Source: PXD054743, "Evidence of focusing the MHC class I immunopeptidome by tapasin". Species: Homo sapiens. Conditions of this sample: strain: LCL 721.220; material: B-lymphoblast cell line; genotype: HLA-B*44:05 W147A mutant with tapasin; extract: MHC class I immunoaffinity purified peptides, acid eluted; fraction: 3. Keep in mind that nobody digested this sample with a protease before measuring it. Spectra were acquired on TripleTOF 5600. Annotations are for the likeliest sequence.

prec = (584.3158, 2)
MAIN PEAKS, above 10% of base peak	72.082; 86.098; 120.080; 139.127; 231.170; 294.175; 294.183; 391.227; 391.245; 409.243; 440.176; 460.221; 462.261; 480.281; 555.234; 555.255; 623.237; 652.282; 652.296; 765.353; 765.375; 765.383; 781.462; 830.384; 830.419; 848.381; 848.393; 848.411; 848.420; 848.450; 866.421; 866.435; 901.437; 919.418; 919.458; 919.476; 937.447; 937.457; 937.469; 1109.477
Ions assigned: 919.458: b9-H2O, 848.411: b8-H2O, 937.457: b9, 555.234: b5, 866.421: b8, 72.082: imm V, 86.098: imm L/I, 652.296: b6, 409.243: internal-PPLT, 765.375: b7, 231.170: y2, 480.281: internal-PPLTA, 440.176: b4-H2O
Top hit: QEAEPPLTAVL
Confidence: very high
Also possible: nothing close
Modified residues: none; Chemical formula: C52H86N12O18; Calculated monoisotopic mass: 1166.6183 Da; Share of listed intensity explained: 33%; Bond coverage: 5 of 10; Source protein: E3 ubiquitin-protein ligase TRIM33 (TRIM33, Q9UPN9); Position in protein: 32-42; Precursor neutral mass: 1166.617 Da